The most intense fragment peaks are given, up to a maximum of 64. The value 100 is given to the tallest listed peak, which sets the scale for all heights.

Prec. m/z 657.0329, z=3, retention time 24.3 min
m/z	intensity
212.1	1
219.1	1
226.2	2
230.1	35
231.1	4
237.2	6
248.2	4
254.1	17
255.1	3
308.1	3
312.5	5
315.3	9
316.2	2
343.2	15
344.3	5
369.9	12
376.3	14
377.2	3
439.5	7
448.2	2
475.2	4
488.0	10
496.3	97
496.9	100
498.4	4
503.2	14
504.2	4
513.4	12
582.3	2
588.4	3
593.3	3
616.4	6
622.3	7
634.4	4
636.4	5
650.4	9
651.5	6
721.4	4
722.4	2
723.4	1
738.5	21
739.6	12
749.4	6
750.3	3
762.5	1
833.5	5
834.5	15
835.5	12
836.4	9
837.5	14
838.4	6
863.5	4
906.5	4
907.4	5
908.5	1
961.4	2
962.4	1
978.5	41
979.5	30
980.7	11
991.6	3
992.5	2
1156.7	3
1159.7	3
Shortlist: {"[TMT6plex]-IC[Carbamidomethyl]FVNDPRPQHK[TMT6plex]": "99%"}
Modified residues: a TMT 6/10/11-plex tag on the N-terminus, carbamidomethylation on C2 and a TMT 6/10/11-plex tag on K12; Formula: C82[13C]8H143N23[15N]2O22S; Monoisotopic mass: 1968.0769 Da; Measured neutral mass: 1968.077 Da
What each peak is:
212.1	1	unassigned
219.1	1	unassigned
226.2	2	unassigned
230.1	35	unassigned
231.1	4	unassigned
237.2	6	unassigned
248.2	4	unassigned
254.1	17	unassigned
255.1	3	unassigned
308.1	3	unassigned
312.5	5	unassigned
315.3	9	a1
316.2	2	unassigned
343.2	15	b1
344.3	5	unassigned
369.9	12	y4++ or y7+++
376.3	14	y1
377.2	3	y1 isotope
439.5	7	unassigned
448.2	2	unassigned
475.2	4	a2
488.0	10	unassigned
496.3	97	y6++
496.9	100	unassigned
498.4	4	unassigned
503.2	14	b2
504.2	4	b2 isotope
513.4	12	y2
582.3	2	unassigned
588.4	3	unassigned
593.3	3	unassigned
616.4	6	b8++
622.3	7	a3
634.4	4	unassigned
636.4	5	unassigned
650.4	9	b3
651.5	6	unassigned
721.4	4	unassigned
722.4	2	unassigned
723.4	1	unassigned
738.5	21	y4
739.6	12	y4 isotope
749.4	6	b4
750.3	3	b4 isotope
762.5	1	unassigned
833.5	5	unassigned
834.5	15	unassigned
835.5	12	unassigned
836.4	9	unassigned
837.5	14	unassigned
838.4	6	unassigned
863.5	4	b5
906.5	4	unassigned
907.4	5	unassigned
908.5	1	unassigned
961.4	2	unassigned
962.4	1	unassigned
978.5	41	b6
979.5	30	b6 isotope
980.7	11	unassigned
991.6	3	y6
992.5	2	y6 isotope
1156.7	3	unassigned
1159.7	3	unassigned

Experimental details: The sample under study is from Mus musculus. Mice were treated with chemotherapy (doxorubicin, cyclophosphamide and paclitaxel) to relate intestinal inflammation, gut microbiome changes and cognitive changes. Proteins were quantified in one TMT multiplex combining treated and control samples, split into basic-pH super-fractions. The protease used was trypsin. Instrument for these spectra: Orbitrap Eclipse. The fragment scans are low resolution (about ±0.5 m/z).